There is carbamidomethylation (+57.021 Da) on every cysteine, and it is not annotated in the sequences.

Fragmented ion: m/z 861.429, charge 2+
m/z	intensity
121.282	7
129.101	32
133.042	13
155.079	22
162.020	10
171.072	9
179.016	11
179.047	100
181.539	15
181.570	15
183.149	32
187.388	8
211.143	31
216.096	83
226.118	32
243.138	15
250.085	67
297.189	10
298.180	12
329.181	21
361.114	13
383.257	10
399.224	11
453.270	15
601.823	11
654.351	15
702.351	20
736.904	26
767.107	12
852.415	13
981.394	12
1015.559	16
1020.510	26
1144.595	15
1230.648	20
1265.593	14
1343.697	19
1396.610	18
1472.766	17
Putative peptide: TNLKKCSTSPLLEAC
Estimated probability: 99%
Mods: only the fixed ones | Chemical formula: C71H124N20O25S2 | Cleavages seen: 7 of 14 | Source protein: Lactotransferrin (LTF, P02788) | Residues: 691-705 | Protein's organism: Homo sapiens | Neutral mass: 1720.843 Da | Order not shown by the fragments: T1-N2, K5-S9, P10-L11, L12-E13
Fragment assignments:
mz,ion
179.047,y1
216.096,b2
250.085,y2
183.149,int PL-CO
211.143,int PL
736.904,b13^2
1020.510,b9
329.181,b3
702.351,y6
1230.648,b11
1472.766,b13
453.270,int PLLE
1265.593,y11
361.114,y3-H2O
852.415,p-H2O^2
133.042,imm(C(cam))
399.224,int TSPL

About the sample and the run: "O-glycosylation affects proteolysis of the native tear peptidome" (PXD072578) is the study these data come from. Taxonomy: Homo sapiens. Sample details: material: tear fluid; extract: endogenous peptides (10 kDa filtrate). No protease digestion was performed before the peptides were measured. MS2 spectra: HCD, acquired on Orbitrap Eclipse.